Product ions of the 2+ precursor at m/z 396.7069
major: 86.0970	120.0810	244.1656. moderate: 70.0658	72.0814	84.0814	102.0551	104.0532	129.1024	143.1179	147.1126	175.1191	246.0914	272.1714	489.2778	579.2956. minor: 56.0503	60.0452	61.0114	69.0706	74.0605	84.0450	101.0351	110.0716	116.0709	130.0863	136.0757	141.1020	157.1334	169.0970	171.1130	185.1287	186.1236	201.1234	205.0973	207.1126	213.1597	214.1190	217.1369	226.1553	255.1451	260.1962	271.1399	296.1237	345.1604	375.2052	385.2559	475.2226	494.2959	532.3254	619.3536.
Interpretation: (+43.01)-GIGFMPK
Match confidence: high, 85%
Precursor mass error: -0.9 ppm
Explained intensity: 70%
Source protein: Coronin (NEMVEDRAFT_v1g12130, A7SAI2)
Neutral mass: 791.399 Da
Order taken from the database: none
Fragment ions: {"immonium P": 70.0658, "immonium K-NH3": 84.0814, "immonium L/I": 86.0970, "b1": 101.0351, "immonium M": 104.0532, "immonium F": 120.0810, "y1-H2O": 129.1024, "y1-NH3": 130.0863, "IG-CO internal": 143.1179, "y1": 147.1126, "IG internal": 171.1130, "a2": 186.1236, "GF internal": 205.0973, "b2": 214.1190, "y2-H2O": 226.1553, "y2": 244.1656, "b3": 271.1399, "y3": 375.2052, "y5": 579.2956}

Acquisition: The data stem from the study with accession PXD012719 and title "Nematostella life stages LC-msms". The sample analysed here came from Nematostella vectensis. Peptides were generated by digestion with trypsin. The experiment used Q Exactive as its mass spectrometer. Fragment m/z values are singly charged equivalents where a charge could be assigned, and as recorded otherwise.